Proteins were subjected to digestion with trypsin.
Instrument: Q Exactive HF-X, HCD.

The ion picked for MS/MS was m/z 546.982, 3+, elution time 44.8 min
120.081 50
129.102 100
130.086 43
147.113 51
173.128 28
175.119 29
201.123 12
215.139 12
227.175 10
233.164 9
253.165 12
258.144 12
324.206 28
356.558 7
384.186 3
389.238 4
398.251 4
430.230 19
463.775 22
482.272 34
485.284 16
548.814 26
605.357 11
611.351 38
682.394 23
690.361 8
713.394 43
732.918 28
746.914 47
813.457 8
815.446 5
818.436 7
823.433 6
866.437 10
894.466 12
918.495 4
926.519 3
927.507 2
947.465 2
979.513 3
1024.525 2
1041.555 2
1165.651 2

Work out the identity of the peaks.
147.113 → y1 +K
430.230 → y4 +PGE
813.457 → y7 +NRL
463.775 → y8++ +I
398.251 → b3 +RQL
485.284 → b4 +S
713.394 → b6 +LD
548.814 → b9++ +INR
605.357 → b10++ +L
682.394 → b12++ +PG
746.914 → b13++ +E
129.102 → y1-H2O
130.086 → y1-NH3
258.144 → y2-H2O
732.918 → y13-H2O++
173.128 → int. LS-CO
201.123 → int. LS

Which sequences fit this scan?
- RQLSLDINRLPGEK, secure, 99%

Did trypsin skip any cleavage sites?
Yes, 2; the enzyme did not cut after R1 and R9.

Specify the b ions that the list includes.
b3, b4, b6, b9, b10, b12 and b13.

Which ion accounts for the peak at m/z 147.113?
It is y1 at m/z 147.113: the last residue (K), charge 1+.